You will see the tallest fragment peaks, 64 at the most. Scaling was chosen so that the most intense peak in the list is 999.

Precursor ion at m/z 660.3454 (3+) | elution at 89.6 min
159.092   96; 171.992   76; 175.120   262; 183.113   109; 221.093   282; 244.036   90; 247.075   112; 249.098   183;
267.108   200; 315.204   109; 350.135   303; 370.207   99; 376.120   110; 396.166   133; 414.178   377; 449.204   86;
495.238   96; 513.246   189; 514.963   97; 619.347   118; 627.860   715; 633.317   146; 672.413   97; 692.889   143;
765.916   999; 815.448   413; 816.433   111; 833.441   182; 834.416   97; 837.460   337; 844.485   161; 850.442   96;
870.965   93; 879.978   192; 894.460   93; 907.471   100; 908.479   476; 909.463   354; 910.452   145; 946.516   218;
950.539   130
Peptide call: YGEVFEPTVERGELVVR
Estimated probability: 90%
Also possible: none
Modified residues: none
Elemental formula: C89H139N23O28
Precursor error: -0.8 ppm
Bond coverage: 7 of 16
Protein match: Tyrosine-protein kinase receptor UFO (Axl, Q00993)
Measured neutral mass: 1978.014 Da
Peak annotations: 175.120 is y1, 672.413 is y6, 627.860 is y11²⁺, 765.916 is y13²⁺, 815.448 is y14²⁺, 879.978 is y15²⁺, 908.479 is y16²⁺, 221.093 is b2, 350.135 is b3, 449.204 is b4, 619.347 is y11-NH3²⁺, 870.965 is y15-H2O²⁺, 894.460 is b16-NH3²⁺

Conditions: The sample analysed here came from Mus musculus. Digestion: trypsin. Acquired on Orbitrap Exploris 480 with HCD.